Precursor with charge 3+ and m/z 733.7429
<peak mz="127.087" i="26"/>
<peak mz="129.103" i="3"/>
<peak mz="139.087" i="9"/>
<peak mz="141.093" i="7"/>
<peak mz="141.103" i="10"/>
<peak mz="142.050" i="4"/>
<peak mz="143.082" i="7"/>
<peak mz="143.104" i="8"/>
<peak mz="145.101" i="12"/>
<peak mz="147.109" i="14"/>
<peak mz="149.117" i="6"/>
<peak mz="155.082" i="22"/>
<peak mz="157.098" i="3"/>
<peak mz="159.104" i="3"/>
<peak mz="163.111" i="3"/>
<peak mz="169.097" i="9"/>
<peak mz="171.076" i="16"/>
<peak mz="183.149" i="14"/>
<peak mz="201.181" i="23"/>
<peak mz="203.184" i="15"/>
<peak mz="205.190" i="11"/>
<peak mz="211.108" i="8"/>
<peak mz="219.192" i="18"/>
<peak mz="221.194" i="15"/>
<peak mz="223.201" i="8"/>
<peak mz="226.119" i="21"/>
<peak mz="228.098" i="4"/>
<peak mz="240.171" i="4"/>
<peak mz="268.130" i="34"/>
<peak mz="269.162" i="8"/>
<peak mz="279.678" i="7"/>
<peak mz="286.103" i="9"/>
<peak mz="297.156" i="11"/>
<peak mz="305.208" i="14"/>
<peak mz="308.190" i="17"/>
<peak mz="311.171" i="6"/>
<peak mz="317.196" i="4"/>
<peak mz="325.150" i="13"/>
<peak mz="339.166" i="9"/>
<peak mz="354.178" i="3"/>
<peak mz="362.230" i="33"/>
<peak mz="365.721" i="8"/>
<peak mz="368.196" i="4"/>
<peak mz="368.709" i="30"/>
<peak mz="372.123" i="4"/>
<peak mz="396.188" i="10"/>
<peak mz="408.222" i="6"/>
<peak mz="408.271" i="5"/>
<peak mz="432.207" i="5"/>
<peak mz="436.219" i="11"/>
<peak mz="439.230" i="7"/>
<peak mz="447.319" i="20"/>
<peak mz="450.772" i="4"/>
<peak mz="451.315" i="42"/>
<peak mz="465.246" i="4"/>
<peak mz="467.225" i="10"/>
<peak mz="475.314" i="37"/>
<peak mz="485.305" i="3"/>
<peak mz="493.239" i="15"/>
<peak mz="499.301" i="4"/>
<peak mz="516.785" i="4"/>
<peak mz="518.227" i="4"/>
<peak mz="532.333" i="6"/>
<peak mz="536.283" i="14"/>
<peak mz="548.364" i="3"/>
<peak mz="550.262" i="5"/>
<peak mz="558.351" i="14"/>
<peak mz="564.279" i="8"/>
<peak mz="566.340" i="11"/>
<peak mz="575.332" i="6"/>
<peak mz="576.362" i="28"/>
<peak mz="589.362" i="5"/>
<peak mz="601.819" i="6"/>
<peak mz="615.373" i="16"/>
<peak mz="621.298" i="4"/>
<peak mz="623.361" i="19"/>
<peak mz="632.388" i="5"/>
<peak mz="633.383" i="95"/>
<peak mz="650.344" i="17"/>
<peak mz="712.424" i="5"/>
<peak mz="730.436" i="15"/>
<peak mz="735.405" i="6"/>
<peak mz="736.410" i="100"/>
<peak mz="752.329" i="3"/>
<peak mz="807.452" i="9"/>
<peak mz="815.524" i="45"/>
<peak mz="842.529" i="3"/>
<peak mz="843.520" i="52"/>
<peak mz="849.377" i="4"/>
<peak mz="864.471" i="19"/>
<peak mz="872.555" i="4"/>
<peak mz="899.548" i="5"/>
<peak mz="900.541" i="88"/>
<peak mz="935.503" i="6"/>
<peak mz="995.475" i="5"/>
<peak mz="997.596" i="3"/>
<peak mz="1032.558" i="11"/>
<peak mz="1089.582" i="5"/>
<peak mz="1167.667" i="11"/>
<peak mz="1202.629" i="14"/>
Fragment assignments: 127.09 = int(GP-CO), 141.10 = int(PA-CO), 143.08 = int(P(+15.99)G-CO), 155.08 = int(GP), 169.10 = int(PA), 171.08 = int(P(+15.99)G), 211.11 = int(PP(+15.99)), 226.12 = int(GPA), 268.13 = int(GPP(+15.99)), 286.10 = int(P(+15.99)GD), 297.16 = int(PAGA), 325.15 = int(GPP(+15.99)G), 339.17 = int(P(+15.99)GPA), 362.23 = b1+, 368.71 = y4++, 396.19 = int(P(+15.99)GPAG), 436.22 = int(PP(+15.99)GPA), 447.32 = a2+, 451.32 = y1+, 467.23 = int(P(+15.99)GPAGA), 475.31 = b2+, 493.24 = int(PP(+15.99)GPAG), 516.79 = y8++, 536.28 = y9-H2O++, 548.36 = a3+, 558.35 = b3-H2O+, 566.34 = y2+, 576.36 = b3+, 601.82 = y10++, 615.37 = b4-H2O+, 623.36 = y3+, 633.38 = b4+, 650.34 = y11++, 712.42 = b5-H2O+, 730.44 = b5+, 735.41 = y13++, 736.41 = y4+, 807.45 = y5+, 815.52 = a6+, 843.52 = b6+, 864.47 = y6+, 900.54 = b7+, 935.50 = y7+, 997.60 = b8+, 1032.56 = y8+, 1089.58 = y9+, 1167.67 = b10+, 1202.63 = y10+
Proposed peptide: (+304.21)-GLTGPIGPP(+15.99)GPAGAP(+15.99)GDK(+304.21) (90%)
Modified residues: an iTRAQ 8-plex tag on the N-terminus, oxidation on P9, oxidation on P15 and an iTRAQ 8-plex tag on K18; Molecular formula: C83[13C]14H159N25[15N]2O30; Theoretical neutral mass: 2198.2157 Da; Error: -4.0 ppm; Matched intensity: 74%; Order not shown by the fragments: none

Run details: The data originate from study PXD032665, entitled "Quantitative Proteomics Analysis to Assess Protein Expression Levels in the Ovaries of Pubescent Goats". The sample material stems from Capra hircus. Recorded for this sample: strain: Anhui white goat; material: ovary; itraq mix: prepubertal and pubertal ovaries. Proteins were proteolysed with trypsin. Tandem mass spectra were obtained on Q Exactive HF.